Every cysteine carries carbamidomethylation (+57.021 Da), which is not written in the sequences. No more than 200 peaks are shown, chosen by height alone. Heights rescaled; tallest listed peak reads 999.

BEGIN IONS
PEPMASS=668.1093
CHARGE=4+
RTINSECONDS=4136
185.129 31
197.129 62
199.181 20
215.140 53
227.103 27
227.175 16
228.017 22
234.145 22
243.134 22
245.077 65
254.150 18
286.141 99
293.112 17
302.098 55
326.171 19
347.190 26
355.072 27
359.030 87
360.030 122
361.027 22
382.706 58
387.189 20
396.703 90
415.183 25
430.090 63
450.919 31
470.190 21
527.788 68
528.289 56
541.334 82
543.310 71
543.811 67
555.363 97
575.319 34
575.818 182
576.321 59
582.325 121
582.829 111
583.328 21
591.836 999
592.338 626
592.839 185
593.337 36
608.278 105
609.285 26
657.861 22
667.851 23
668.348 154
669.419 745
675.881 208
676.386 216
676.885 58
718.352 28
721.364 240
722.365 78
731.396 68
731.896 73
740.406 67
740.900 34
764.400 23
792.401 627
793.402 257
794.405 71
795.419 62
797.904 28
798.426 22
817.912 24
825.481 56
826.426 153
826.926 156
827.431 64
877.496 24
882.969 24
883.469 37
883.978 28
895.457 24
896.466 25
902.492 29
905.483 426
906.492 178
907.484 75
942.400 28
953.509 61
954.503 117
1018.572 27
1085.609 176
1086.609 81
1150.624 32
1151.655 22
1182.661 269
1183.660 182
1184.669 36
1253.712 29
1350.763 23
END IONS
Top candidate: ALGHDGGIAIIGDEPAPPYQRPPLSK
Conf.: very high
Calculated mass: 2668.3973 Da; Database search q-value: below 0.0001; From protein: FAD-dependent pyridine nucleotide-disulfide oxidoreductase (Pden_2324, A1B4H1); Position in protein: 21-46; Species: Paracoccus denitrificans; Precursor neutral mass: 2668.408 Da; Residues the ladder does not order: A1-L2, G3-H4, D5-G7, P18-R21, P22-L24, S25-K26
Fragment assignments: 591.836: y10 2+ | 792.401: b9 | 592.338: y10 2+ M+1 | 905.483: b10 | 1182.661: y10 | 793.402: b9 M+1 | 721.364: b8 | 676.386: y12 2+ M+1 | 675.881: y12 2+ | 592.839: y10 2+ M+2 | 1183.660: y10 M+1 | 906.492: b10 M+1 | 1085.609: y9 | 826.926: y15 2+ M+1 | 826.426: y15 2+ | 608.278: b7 | 286.141: internal IGD | 396.703: b9 2+ | 541.334: y5 | 1086.609: y9 M+1 | 722.365: b8 M+1 | 731.896: y13-NH3 2+ | 543.310: y9 2+ | 794.405: b9 M+2 | 731.396: y13-H2O 2+ | 740.406: y13 2+ | 543.811: y9 2+ M+1 | 245.077: internal DE | 827.431: y15 2+ M+2 | 676.885: y12 2+ M+2 | 302.098: internal GDE | 883.469: y16 2+ M+1 | 1184.669: y10 M+2 | 593.337: y10 2+ M+3 | 450.919: y12 3+ | 185.129: b2 | 1253.712: y11 | 883.978: y16 2+ M+2 | 797.904: y14 2+ | 227.103: internal EP | 1018.572: b11 | 609.285: b7 M+1 | 415.183: internal IGDE | 882.969: y16 2+ | 817.912: y15-NH3 2+ | 1350.763: y12 | 764.400: y22 3+ | 234.145: y2 | 199.181: internal II-CO | 227.175: internal II

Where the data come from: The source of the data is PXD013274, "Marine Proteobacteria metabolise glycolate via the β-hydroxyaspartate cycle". The origin of the sample is Paracoccus denitrificans PD1222. Experimental condition: strain: PD1222; material: cells; time: mid-exponential phase; extract: SDS lysate, tryptic peptides (SP3). Enzyme: trypsin. Source instrument: Q Exactive.